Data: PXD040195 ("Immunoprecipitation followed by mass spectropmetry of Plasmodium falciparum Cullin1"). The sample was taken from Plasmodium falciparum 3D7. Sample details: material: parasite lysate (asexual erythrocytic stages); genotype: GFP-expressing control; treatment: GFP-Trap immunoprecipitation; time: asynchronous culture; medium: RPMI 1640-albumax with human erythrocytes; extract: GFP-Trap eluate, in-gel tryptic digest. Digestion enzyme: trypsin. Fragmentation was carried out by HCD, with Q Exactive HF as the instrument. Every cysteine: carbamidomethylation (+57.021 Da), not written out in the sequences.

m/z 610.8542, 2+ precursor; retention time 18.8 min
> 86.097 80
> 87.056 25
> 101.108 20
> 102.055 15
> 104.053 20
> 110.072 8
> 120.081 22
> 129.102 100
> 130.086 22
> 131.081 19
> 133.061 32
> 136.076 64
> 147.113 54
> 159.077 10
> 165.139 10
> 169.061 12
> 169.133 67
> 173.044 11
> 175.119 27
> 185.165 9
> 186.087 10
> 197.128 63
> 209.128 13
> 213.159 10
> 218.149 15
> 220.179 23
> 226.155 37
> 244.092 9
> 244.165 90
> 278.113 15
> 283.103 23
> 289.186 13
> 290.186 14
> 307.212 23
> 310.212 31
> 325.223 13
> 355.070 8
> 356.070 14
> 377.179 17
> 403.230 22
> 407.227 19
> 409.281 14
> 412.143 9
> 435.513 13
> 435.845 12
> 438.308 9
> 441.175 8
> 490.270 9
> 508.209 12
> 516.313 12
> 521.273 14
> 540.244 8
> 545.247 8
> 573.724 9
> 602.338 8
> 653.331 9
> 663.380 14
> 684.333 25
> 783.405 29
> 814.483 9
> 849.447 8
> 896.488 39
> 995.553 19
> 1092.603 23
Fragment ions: y1 +K = 147.113; y2 +P = 244.165; y3 +Y = 407.227; y4 +N = 521.273; y5 +Y = 684.333; y6 +V = 783.405; y7 +I = 896.488; y8 +V = 995.553; y9 +P = 1092.603; b2 +KP = 226.155; b3 +V = 325.223; b4 +I = 438.308; b7 +VYN = 814.483; y1-H2O = 129.102; y1-NH3 = 130.086; b2-NH3 = 209.128; b3-H2O = 307.212; a1 = 101.108; precursor-NH3++ = 602.338; internal PV-CO = 169.133; internal VI-CO = 185.165; internal PV = 197.128; internal VI = 213.159; internal YN = 278.113; internal PVI = 310.212; internal VYN = 377.179; internal PVIV = 409.281; internal YNY = 441.175; internal VYNY = 540.244; imm(L/I) = 86.097; imm(N) = 87.056; imm(Y) = 136.076
Peptide candidates:
#1 KPVIVYNYPK (prob. 0.99)
Modifications: none
Formula: C60H93N13O14
Calculated monoisotopic mass: 1219.6965 Da
Intensity explained: 68%
Bonds covered: 9 of 9
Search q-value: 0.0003
Protein match: asparagine--tRNA ligase (PF3D7_0211800, O96198)
Location: 496-505
Neutral mass: 1219.694 Da